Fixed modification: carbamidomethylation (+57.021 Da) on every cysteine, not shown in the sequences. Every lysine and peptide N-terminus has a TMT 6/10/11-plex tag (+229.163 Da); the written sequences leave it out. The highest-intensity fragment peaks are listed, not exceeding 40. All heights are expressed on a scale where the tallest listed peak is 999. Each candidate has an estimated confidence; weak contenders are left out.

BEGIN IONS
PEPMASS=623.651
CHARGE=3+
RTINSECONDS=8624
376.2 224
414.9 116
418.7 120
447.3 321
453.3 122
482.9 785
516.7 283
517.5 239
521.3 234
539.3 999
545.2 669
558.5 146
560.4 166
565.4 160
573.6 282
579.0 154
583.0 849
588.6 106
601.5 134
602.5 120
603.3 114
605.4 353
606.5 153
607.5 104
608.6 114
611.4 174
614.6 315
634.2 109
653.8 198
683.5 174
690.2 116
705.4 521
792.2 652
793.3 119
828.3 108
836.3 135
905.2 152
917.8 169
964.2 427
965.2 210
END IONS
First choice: YGSWLGAISCPICR 90%
Modifications: only the fixed ones
Theoretical neutral mass: 1867.9276 Da
Bonds covered: 6 of 13
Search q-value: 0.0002
Protein match: E3 ubiquitin-protein ligase RNF170 (RNF170, Q96K19)
Protein positions: 117-130
Species: Homo sapiens
Precursor neutral mass: 1867.931 Da
Stretches of unproven order: Y1-L5, P11-R14
Peak labels: 447.3 is b6^2, 453.3 is y7^2, 482.9 is b7^2, 539.3 is b8^2, 545.2 is y4, 573.6 is y10^2 or b9-18^2, 583.0 is b9^2, 653.8 is b10-18^2, 705.4 is y5, 792.2 is y6, 793.3 is y6 isotope, 836.3 is b5, 905.2 is y7, 964.2 is b7, 965.2 is b7 isotope

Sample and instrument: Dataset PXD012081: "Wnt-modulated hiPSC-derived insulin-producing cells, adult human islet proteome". Organism of origin: Homo sapiens. Sample conditions: run type: fraction series; material: hiPSC-derived pancreatic endocrine cells and adult pancreatic islets (mixed in TMT pool); extract: basic pH reversed-phase peptide fraction. Protease used: trypsin. Instrument: Orbitrap Fusion (fragmentation by CID). Expect fragment mass errors of up to 0.5 m/z.